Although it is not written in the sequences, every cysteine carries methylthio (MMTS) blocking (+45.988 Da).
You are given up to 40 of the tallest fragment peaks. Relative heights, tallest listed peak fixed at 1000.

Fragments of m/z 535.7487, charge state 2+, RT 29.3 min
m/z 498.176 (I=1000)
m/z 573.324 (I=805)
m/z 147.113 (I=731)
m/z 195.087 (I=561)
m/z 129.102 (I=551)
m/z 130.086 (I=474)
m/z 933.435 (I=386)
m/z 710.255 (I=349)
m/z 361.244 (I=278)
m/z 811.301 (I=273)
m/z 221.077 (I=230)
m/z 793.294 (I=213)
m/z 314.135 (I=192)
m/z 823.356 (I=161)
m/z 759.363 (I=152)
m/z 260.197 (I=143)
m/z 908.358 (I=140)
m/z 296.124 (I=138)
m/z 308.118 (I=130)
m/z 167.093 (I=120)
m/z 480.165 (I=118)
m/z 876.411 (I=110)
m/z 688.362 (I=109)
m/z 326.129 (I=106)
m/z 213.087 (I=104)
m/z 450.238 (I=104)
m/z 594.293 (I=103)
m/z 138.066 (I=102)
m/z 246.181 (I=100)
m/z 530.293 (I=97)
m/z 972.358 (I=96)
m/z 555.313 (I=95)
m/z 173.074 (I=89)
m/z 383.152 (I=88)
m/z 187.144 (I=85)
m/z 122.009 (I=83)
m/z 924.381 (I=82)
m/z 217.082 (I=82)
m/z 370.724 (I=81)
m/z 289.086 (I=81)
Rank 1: HGMGDPDTLK
Match confidence: near certain, 99%
PTMs: none; Matched intensity: 80%; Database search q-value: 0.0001; Observed mass: 1069.483 Da; Residues the ladder does not order: P6-D7
Peak identities: {"y1-H2O": 129.102, "y1-NH3": 130.086, "y1": 147.113, "a2": 167.093, "b2": 195.087, "internal-DP": 213.087, "internal-DT": 217.082, "y2": 260.197, "internal-PDT-H2O": 296.124, "b3-H2O": 308.118, "internal-PDT": 314.135, "b3": 326.129, "y3": 361.244, "b4": 383.152, "b5-H2O": 480.165, "b5": 498.176, "y5-H2O": 555.313, "y5": 573.324, "b7": 710.255, "b8-H2O": 793.294, "b8": 811.301, "y8": 876.411, "b9": 924.381, "y9": 933.435}

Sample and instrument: This one is from Marchantia polymorpha. The proteins underwent trypsin digestion. Instrument = Orbitrap Exploris 480; fragmentation = HCD.